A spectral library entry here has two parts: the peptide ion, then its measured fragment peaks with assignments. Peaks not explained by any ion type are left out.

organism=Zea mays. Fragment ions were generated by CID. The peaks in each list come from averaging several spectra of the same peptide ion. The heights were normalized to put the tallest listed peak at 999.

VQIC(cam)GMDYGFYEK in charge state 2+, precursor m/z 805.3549
Masse 228.131 Int. 655 b2
Masse 341.212 Int. 533 b3
Masse 501.243 Int. 335 b4
Masse 643.305 Int. 473 y5
Masse 689.305 Int. 418 b6
Masse 691.785 Int. 349 y11++
Masse 692.276 Int. 227 y11++ isotope
Masse 921.390 Int. 586 y7
Masse 1052.428 Int. 209 y8
Masse 1109.451 Int. 999 y9
Masse 1269.485 Int. 903 y10
Masse 1382.561 Int. 719 y11
Match probability: 0.99

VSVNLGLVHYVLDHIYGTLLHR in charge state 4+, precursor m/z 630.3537
Masse 327.197 Int. 128 internal VNL
Masse 579.641 Int. 206 y14+++
Masse 604.317 Int. 133 y10-NH3++
Masse 625.833 Int. 212 precursor-H2O++++
Masse 669.360 Int. 436 y11++
Masse 696.418 Int. 270 y6
Masse 707.054 Int. 314 y18+++
Masse 707.387 Int. 514 y18+++ isotope
Masse 707.730 Int. 479 y18+++ 2nd isotope
Masse 710.369 Int. 129 y12-NH3++
Masse 745.075 Int. 476 y19+++
Masse 778.087 Int. 164 y20+++
Masse 778.426 Int. 374 y20+++ isotope
Masse 807.106 Int. 412 y21+++
Masse 859.468 Int. 999 y7
Masse 868.947 Int. 354 y14++
Masse 869.461 Int. 142 y14++ isotope
Masse 918.496 Int. 156 y15++
Masse 918.991 Int. 286 y15++ isotope
Masse 972.557 Int. 208 y8
Masse 1003.532 Int. 226 y17++
Masse 1117.100 Int. 123 y19++
Masse 1117.592 Int. 263 y19++ isotope
Match probability: 0.99